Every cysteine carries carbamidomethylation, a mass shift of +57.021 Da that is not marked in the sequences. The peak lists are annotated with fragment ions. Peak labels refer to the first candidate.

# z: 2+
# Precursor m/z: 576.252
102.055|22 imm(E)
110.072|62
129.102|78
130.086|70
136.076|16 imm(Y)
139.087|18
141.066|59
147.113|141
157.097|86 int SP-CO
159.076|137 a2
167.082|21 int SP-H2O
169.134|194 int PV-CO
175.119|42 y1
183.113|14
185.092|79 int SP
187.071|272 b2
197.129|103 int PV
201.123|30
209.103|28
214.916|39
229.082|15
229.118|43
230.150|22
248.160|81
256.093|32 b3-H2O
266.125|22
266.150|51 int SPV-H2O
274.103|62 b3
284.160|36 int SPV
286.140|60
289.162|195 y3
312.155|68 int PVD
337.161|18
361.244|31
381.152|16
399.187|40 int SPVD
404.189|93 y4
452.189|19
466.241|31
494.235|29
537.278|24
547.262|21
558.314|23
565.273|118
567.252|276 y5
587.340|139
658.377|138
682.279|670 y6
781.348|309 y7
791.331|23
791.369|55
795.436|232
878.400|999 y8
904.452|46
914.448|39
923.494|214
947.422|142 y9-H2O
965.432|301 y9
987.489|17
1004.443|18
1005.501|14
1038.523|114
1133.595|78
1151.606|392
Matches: {"GESPVDYDGGR": 0.99}
Calculated monoisotopic mass: 1150.4891 Da | Intensity explained: 62% | Cleavages seen: 8 of 10 | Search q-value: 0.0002 | Source protein: Protein disulfide-isomerase A6 (PDIA6, Q15084) | Location: 246-256

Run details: Species: Homo sapiens. Conditions of this sample: strain: HEK293; material: cell lysate pull-down (bound fraction); extract: nanotrap immunoprecipitation. The peptides result from digestion with trypsin. Recorded on Q Exactive HF. These are deconvoluted peaks, so an ion of higher charge, the precursor included, can appear at its 1+ m/z.